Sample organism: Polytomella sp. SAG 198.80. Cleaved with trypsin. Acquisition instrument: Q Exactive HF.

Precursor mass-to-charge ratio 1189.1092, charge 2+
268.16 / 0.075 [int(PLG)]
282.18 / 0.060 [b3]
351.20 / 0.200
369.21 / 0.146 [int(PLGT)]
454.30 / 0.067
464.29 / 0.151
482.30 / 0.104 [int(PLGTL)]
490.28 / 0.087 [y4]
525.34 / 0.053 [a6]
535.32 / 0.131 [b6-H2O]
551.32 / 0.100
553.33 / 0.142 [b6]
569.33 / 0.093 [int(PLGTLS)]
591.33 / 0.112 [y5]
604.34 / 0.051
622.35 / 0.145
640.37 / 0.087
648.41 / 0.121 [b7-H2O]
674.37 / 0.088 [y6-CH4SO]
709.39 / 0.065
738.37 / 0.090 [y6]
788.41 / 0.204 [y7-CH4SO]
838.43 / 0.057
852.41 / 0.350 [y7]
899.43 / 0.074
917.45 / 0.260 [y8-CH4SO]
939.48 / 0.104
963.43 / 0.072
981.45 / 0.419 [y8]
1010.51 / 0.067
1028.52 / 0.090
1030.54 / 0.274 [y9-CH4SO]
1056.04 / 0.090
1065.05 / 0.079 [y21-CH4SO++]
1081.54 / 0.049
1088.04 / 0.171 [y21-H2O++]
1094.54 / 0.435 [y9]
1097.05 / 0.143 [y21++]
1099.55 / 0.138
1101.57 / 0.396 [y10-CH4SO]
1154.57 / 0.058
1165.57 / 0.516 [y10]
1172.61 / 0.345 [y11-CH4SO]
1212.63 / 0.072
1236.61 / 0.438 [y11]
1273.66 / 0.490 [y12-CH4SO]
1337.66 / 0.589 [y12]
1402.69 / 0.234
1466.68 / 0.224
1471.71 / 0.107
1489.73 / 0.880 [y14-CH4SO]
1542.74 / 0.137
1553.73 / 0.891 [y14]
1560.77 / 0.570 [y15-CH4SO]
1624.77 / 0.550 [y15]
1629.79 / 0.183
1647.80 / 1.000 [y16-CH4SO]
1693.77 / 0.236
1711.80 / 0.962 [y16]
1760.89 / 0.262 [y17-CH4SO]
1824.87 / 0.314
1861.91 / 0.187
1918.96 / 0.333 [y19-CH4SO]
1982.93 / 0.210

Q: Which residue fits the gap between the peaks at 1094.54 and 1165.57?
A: The spacing comes out at 71.03. That corresponds to alanine (A), residue mass 71.04.

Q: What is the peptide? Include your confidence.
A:
- ALPLGTLSASETAALENM[+15.9949]TTELK (0.99)

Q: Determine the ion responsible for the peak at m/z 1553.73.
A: m/z 1553.73, ion y14, the last 14 residues (SETAALENMTTELK), charge 1+.

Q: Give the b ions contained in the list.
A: b3 and b6.